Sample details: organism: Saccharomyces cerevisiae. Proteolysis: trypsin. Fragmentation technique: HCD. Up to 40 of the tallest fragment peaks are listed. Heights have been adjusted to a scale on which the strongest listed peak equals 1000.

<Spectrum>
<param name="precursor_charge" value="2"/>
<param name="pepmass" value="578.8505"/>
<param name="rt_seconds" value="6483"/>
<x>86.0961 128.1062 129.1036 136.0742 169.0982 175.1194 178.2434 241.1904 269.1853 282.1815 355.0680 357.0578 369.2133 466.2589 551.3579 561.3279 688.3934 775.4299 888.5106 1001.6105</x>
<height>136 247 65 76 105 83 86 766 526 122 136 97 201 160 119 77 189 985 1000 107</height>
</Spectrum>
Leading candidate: (+42.01)-LLSNKLALDK 0.60; alternatively something unlisted 0.40
Interpreted peaks: 86.0961: L/I immonium, 128.1062: a1+, 129.1036: y1-H2O+, 241.1904: a2+, 269.1853: b2+, 888.5106: y8+, 1001.6105: y9+